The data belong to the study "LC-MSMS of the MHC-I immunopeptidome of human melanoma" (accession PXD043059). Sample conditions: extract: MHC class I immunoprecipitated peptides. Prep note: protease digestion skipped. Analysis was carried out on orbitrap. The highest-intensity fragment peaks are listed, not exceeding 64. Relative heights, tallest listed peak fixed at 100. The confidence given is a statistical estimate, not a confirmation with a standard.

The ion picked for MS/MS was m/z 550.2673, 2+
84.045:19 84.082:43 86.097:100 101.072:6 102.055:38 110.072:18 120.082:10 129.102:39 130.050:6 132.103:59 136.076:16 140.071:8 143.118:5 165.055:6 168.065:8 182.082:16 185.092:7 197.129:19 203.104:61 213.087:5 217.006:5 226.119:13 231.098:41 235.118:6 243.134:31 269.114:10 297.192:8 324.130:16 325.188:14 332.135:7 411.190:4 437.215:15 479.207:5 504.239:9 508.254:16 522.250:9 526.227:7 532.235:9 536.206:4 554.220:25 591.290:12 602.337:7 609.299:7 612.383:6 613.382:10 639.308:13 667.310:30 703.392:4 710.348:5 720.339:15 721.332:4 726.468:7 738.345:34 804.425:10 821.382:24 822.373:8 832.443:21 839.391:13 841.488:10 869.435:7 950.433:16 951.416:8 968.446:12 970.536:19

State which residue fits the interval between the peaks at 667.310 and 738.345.
A residue mass of 71.037, that of alanine (A), matches the observed gap of 71.035.

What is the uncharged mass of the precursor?
The value is 1098.520 Da, the product of (m/z − 1.00728) and 2.

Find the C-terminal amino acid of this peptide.
It is leucine or isoleucine (L/I).

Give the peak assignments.
ion	m/z
imm(L/I)	86.10
a2	203.10
y1	132.10
b2	231.10
imm(E)	102.06
b7	738.35
y2-18	243.13
b6	667.31
b5	554.22
b8-18	821.38
imm(E-18)	84.05
imm(H)	110.07
internal GEH	324.13
b9-18	950.43
b7-18	720.34
internal GEHI	437.22
b8	839.39
a6	639.31
b9	968.45
a5	526.23
y8	869.44
b2-18	213.09
a7	710.35
b5-18	536.21
b8-18^2	411.19

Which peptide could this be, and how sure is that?
1. TEGEHIATEI	0.99